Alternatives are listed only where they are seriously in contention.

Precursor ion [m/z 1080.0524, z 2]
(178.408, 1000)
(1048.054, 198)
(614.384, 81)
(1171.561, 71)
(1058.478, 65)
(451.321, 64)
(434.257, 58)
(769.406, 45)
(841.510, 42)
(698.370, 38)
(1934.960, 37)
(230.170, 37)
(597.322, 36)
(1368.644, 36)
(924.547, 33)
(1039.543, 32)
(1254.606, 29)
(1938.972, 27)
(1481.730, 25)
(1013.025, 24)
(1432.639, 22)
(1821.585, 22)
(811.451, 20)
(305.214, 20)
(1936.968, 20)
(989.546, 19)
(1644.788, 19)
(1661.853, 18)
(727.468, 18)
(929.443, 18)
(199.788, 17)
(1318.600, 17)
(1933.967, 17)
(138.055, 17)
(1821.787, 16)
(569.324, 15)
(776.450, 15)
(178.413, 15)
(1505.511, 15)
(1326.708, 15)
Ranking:
#1 [TMTpro]-EYTAC[Carbamidomethyl]ELM[Oxidation]NIYK[TMTpro]: very strong, 99%
Modifications: a TMTpro tag on the N-terminus, carbamidomethylation on C5, oxidation on M8 and a TMTpro tag on K12
Calculated mass: 2158.0936 Da
Error: -1.5 ppm
Protein: Phenylalanine--tRNA ligase beta subunit (FARSB, Q9NSD9)
Protein's organism: Homo sapiens
Measured neutral mass: 2158.090 Da
Matched peaks: prec-CH4SO++ 1048.054, y(2) 614.384, b(7) 1171.561, b(6) 1058.478, y(1) 451.321, b(1) 434.257, b(4) 769.406, y(4) 841.510, b(3) 698.370, b(2) 597.322, b(9)-CH4SO 1368.644, y(5)-CH4SO 924.547, b(8)-CH4SO 1254.606, b(10)-CH4SO 1481.730, b(9) 1432.639, tag ion 305.214, b(11)-CH4SO 1644.788, y(11)-CH4SO 1661.853, y(3) 727.468, b(5) 929.443, b(8) 1318.600, a(2) 569.324, y(8)-CH4SO 1326.708

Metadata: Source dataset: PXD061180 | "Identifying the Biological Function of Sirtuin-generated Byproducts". Sample from Homo sapiens. Protease used: trypsin. These are HCD spectra acquired on Orbitrap Fusion Lumos.